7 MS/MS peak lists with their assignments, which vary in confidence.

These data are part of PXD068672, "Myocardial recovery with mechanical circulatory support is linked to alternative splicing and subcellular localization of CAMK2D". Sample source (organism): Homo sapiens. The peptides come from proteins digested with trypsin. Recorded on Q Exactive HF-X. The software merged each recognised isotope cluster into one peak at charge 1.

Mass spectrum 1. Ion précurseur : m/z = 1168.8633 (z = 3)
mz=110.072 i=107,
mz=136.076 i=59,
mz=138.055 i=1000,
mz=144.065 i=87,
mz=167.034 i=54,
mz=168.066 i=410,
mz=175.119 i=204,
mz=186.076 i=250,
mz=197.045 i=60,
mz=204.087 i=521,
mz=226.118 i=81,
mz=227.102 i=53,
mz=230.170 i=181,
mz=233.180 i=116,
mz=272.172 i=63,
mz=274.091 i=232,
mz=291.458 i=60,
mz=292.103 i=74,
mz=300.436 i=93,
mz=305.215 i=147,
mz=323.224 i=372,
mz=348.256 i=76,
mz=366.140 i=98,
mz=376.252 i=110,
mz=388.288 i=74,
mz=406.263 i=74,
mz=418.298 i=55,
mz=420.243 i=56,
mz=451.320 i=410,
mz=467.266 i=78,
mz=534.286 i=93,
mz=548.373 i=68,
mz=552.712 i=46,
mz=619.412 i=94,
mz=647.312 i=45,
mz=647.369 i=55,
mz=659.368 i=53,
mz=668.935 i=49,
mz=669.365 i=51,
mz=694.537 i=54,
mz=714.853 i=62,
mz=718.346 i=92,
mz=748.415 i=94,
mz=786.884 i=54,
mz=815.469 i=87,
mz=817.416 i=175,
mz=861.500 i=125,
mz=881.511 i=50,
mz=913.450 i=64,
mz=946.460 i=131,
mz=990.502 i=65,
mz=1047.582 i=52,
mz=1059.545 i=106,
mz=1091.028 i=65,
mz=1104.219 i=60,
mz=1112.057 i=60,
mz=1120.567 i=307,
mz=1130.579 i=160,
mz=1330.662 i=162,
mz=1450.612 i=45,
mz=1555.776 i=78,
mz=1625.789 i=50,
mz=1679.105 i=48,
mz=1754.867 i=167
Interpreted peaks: 175.119 -> y1, 305.215 -> intact tag, 647.312 -> y7, 718.346 -> y8, 815.469 -> b5-H3PO4, 817.416 -> y9, 913.450 -> b5, 946.460 -> y10, 1059.545 -> y11, 1130.579 -> y12, 1330.662 -> y14, 1555.776 -> y16
Suggested sequence: [TMTpro]-RVS[Phospho]GEPQQSGDGSLS[Phospho]PQAEAIEVAAGESAGR
Chance of being right: 0.40
Could also be: [TMTpro]-RVS[Phospho]GEPQQS[Phospho]GDGSLSPQAEAIEVAAGESAGR - 0.25; [TMTpro]-RVS[Phospho]GEPQQSGDGS[Phospho]LSPQAEAIEVAAGESAGR - 0.15
These differ only in where the modification sits.

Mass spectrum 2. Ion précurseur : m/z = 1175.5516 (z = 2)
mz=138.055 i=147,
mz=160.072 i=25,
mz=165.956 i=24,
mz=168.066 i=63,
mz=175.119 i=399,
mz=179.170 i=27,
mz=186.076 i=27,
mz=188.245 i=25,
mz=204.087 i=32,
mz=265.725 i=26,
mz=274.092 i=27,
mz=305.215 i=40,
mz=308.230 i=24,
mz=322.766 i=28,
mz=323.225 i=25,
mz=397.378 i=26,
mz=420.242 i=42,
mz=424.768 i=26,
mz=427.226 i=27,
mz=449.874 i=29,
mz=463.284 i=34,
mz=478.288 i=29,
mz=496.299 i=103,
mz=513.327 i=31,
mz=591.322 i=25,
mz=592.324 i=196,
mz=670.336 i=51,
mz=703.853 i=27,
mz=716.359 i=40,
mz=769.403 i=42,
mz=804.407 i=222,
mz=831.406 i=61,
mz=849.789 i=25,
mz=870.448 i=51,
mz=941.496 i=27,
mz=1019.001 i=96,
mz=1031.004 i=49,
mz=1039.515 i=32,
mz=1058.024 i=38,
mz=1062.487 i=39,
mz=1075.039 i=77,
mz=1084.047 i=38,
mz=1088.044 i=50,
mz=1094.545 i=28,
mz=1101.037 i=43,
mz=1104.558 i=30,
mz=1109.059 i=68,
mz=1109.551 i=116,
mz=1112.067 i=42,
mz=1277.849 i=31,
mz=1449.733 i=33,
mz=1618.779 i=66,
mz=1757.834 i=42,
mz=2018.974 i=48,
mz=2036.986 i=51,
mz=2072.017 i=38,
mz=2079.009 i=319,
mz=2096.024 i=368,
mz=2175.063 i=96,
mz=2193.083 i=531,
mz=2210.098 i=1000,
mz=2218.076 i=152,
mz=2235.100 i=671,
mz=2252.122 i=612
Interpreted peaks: 175.119 -> y1, 305.215 -> intact tag, 463.284 -> b2, 513.327 -> y4-H3PO4, 592.324 -> b3, 804.407 -> b5, 1039.515 -> b16-H3PO4++, 1062.487 -> b7
Suggested sequence: [TMTpro]-TGEPDEEEGTFRSS[Phospho]IRR
Chance of being right: 0.60
Could also be: [TMTpro]-TGEPDEEEGTFRS[Phospho]SIRR - 0.20; [TMTpro]-TGEPDEEEGT[Phospho]FRSSIRR - 0.10
These differ only in where the modification sits.

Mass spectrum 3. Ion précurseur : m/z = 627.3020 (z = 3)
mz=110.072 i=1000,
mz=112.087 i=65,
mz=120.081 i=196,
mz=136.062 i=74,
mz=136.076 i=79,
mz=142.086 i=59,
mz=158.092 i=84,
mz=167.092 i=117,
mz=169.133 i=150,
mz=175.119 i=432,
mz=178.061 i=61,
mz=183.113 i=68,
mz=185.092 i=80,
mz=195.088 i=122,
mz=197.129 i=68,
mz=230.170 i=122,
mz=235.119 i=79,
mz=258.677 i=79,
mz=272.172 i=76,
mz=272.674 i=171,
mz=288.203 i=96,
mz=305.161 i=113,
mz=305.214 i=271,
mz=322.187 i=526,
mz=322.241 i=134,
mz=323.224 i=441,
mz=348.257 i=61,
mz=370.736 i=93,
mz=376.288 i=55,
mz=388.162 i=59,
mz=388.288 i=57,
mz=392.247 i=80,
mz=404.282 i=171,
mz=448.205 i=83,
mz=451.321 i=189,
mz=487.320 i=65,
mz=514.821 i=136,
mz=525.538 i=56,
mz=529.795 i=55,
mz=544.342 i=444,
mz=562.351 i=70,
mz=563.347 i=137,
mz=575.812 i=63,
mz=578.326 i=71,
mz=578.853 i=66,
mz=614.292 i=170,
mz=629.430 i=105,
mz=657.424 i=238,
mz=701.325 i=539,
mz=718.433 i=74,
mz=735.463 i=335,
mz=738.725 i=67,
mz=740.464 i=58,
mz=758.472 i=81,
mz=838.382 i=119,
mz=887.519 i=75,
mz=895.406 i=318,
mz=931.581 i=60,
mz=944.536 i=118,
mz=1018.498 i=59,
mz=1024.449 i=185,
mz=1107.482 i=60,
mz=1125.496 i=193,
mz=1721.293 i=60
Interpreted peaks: 110.072 -> imm H, 112.087 -> imm R-NH3, 120.081 -> imm F, 136.076 -> imm Y, 158.092 -> y1-NH3, 167.092 -> GH-CO internal, 175.119 -> y1, 195.088 -> GH internal, 305.161 -> y2-NH3, 305.214 -> intact tag, 322.187 -> y2, 376.288 -> a1, 388.162 -> HSY internal, 404.282 -> b1, 448.205 -> y7++, 487.320 -> b2-H3PO4, 544.342 -> b3-H3PO4, 614.292 -> y4, 657.424 -> b4-H3PO4, 701.325 -> y5, 758.472 -> b5-H3PO4, 838.382 -> y6, 887.519 -> b6-H3PO4, 895.406 -> y7, 944.536 -> b7-H3PO4, 1024.449 -> y8, 1107.482 -> y9-H2O, 1125.496 -> y9
Suggested sequence: [TMTpro]-VT[Phospho]GLTEGHSYEFR
Chance of being right: 0.99
Modifications: a TMTpro tag on the N-terminus and phosphorylation on T2
Matched intensity: 62%
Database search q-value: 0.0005
Residues the ladder does not order: T2-L4, Y10-E11

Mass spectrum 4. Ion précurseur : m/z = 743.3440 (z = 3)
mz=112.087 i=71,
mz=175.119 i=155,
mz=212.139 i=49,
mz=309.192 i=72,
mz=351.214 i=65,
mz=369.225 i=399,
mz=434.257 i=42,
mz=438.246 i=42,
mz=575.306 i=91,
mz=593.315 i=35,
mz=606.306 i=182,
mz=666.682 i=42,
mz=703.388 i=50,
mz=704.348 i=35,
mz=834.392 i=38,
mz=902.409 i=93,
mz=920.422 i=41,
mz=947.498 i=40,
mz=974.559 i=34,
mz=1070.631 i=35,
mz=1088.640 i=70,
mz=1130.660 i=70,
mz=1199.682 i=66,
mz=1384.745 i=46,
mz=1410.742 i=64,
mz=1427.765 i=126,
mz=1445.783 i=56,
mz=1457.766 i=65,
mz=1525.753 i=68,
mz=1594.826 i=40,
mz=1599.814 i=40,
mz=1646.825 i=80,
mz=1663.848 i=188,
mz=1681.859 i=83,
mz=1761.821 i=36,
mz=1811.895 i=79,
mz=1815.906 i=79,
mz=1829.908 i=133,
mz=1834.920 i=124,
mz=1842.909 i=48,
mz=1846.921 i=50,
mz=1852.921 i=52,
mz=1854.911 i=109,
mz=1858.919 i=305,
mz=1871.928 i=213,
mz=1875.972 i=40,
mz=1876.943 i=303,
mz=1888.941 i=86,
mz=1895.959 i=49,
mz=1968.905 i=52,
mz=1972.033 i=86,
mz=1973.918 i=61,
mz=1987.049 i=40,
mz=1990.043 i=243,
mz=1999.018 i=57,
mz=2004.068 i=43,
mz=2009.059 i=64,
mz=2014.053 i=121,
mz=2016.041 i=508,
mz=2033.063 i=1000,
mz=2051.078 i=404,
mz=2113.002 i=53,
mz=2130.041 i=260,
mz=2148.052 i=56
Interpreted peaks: 112.087 -> imm R-NH3, 175.119 -> y1, 351.214 -> y3-H2O, 369.225 -> y3, 434.257 -> b1, 438.246 -> y4-H3PO4, 575.306 -> y5-H3PO4, 606.306 -> b3, 704.348 -> y6-H3PO4, 974.559 -> b6, 1130.660 -> b7, 1199.682 -> b8-H3PO4, 1457.766 -> b10-H3PO4, 1594.826 -> b11-H3PO4, 1761.821 -> b12-H3PO4
Suggested sequence: [TMTpro]-EGDVLRRS[Phospho]EEHS[Phospho]PPR
Chance of being right: 0.99
Modifications: a TMTpro tag on the N-terminus, phosphorylation on S8 and phosphorylation on S12
Matched intensity: 19%
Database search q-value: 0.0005
Residues the ladder does not order: G2-D3, V4-R6, S8-S12

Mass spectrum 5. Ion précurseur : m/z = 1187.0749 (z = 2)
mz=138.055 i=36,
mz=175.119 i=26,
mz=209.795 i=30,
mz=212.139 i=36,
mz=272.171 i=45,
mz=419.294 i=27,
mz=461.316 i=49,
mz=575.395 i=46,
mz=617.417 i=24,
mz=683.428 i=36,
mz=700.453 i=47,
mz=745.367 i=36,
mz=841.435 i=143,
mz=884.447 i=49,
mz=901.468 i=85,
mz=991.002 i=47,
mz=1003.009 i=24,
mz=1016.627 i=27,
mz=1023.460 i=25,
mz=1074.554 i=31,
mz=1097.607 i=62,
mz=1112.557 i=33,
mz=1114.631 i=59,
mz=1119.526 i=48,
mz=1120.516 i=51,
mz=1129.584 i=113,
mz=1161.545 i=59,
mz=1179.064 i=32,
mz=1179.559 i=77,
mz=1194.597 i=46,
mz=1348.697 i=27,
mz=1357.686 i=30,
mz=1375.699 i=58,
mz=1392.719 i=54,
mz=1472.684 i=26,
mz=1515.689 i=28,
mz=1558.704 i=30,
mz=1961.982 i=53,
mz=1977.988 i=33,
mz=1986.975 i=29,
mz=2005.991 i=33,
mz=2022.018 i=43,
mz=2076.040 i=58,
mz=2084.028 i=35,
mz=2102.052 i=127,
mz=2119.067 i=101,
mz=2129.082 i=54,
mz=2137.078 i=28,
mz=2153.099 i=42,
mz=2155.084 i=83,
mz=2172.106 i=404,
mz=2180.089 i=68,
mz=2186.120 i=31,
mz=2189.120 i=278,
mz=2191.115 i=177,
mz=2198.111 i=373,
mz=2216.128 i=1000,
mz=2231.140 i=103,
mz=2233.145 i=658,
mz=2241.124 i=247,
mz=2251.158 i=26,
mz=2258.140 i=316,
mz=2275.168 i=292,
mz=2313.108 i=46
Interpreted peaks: 175.119 -> y1, 272.171 -> y2, 461.316 -> b1, 617.417 -> b2, 700.453 -> b3-H3PO4, 884.447 -> y6-NH3, 901.468 -> y6, 1161.545 -> y8-H2O, 1179.559 -> y8, 1194.597 -> b7, 1472.684 -> b9, 1558.704 -> y12-NH3
Suggested sequence: [TMTpro]-RRT[Phospho]PSPDYDFYYRPR
Chance of being right: 0.80
Could also be: [TMTpro]-RRTPS[Phospho]PDYDFYYRPR - 0.10
These differ only in where the modification sits.

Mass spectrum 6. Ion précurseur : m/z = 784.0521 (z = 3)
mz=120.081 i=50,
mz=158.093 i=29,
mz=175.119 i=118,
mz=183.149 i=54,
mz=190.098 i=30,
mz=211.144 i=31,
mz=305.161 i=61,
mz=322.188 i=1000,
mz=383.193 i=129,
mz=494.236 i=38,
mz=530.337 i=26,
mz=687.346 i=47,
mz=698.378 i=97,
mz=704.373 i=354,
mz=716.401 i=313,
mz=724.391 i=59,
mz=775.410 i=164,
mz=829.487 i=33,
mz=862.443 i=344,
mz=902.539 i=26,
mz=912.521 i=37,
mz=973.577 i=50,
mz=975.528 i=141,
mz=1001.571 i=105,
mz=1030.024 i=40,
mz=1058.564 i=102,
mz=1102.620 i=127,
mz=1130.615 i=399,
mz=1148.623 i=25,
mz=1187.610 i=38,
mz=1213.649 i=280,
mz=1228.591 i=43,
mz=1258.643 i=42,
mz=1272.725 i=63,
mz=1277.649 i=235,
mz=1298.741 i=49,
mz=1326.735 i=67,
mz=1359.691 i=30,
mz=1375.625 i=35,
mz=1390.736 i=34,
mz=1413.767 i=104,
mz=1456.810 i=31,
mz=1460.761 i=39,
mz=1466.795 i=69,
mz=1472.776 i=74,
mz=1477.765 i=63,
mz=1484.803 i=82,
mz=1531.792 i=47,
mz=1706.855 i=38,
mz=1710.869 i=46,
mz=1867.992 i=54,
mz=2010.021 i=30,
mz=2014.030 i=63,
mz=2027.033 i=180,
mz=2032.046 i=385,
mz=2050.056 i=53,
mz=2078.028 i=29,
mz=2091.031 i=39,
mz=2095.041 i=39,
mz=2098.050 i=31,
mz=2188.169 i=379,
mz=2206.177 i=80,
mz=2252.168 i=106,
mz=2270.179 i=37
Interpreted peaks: 120.081 -> imm F, 158.093 -> y1-NH3, 175.119 -> y1, 183.149 -> PL-CO internal, 211.144 -> PL internal, 305.161 -> y2-NH3, 322.188 -> y2, 383.193 -> PLGD internal, 494.236 -> y4, 530.337 -> b2-H3PO4, 687.346 -> y6-NH3, 704.373 -> y6, 716.401 -> b4-H3PO4, 775.410 -> y7, 829.487 -> b5-H3PO4, 862.443 -> y8, 975.528 -> y9, 1001.571 -> b7-H3PO4, 1058.564 -> y10-CH4SO, 1130.615 -> b8-H3PO4, 1187.610 -> y11-CH4SO, 1228.591 -> b8, 1258.643 -> y12-CH4SO, 1277.649 -> b9-H3PO4, 1359.691 -> y13-CH4SO, 1375.625 -> b9, 1390.736 -> b10-H3PO4, 1472.776 -> y14-CH4SO, 1477.765 -> b11-H3PO4
Suggested sequence: [TMTpro]-S[Phospho]RADLTAEM[Oxidation]ISAPLGDFR
Chance of being right: 0.85
Could also be: [TMTpro]-SRADLT[Phospho]AEM[Oxidation]ISAPLGDFR - 0.10
These differ only in where the modification sits.
Modifications: a TMTpro tag on the N-terminus, phosphorylation on S1 and oxidation on M9
Matched intensity: 59%
Residues the ladder does not order: S1-E8, P13-L14, G15-D16

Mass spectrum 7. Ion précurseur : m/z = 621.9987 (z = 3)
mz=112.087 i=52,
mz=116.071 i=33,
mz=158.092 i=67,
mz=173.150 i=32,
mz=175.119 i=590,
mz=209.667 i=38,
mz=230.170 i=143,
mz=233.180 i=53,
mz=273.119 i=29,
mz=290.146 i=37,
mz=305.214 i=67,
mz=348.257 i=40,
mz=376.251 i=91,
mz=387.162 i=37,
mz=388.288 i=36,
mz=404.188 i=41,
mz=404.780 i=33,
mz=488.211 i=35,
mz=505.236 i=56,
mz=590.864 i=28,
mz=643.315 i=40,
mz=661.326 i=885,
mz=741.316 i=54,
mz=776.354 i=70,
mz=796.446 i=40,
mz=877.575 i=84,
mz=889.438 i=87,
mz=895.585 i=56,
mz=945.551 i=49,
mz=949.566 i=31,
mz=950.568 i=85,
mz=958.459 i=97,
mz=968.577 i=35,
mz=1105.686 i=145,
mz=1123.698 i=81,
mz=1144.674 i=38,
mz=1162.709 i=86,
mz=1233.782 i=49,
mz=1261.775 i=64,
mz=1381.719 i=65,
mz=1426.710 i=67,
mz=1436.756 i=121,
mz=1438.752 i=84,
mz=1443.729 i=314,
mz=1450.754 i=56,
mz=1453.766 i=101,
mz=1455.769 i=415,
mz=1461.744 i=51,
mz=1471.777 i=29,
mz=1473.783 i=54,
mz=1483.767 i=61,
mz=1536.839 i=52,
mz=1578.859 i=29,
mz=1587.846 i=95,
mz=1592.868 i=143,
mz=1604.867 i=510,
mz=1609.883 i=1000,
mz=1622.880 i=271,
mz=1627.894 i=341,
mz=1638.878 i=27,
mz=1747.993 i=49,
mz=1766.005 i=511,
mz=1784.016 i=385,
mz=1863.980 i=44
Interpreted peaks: 112.087 -> imm R-NH3, 158.092 -> y1-NH3, 175.119 -> y1, 273.119 -> y2-NH3, 290.146 -> y2, 305.214 -> intact tag, 348.257 -> a1, 376.251 -> b1, 387.162 -> y3-NH3, 404.188 -> y3, 404.780 -> b2++, 488.211 -> y4-NH3, 505.236 -> y4, 643.315 -> y6-H2O, 661.326 -> y6, 776.354 -> y7, 796.446 -> b10-H3PO4++, 877.575 -> b3-H3PO4, 889.438 -> y8, 958.459 -> y9-H3PO4, 1105.686 -> b5-H3PO4, 1162.709 -> b6-H3PO4, 1261.775 -> b7-H3PO4, 1863.980 -> precursor
Suggested sequence: [TMTpro]-AK[TMTpro]S[Phospho]LDGVTNDR
Chance of being right: 0.99
Modifications: a TMTpro tag on the N-terminus, a TMTpro tag on K2 and phosphorylation on S3
Matched intensity: 33%
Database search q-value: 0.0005
Residues the ladder does not order: G6-V7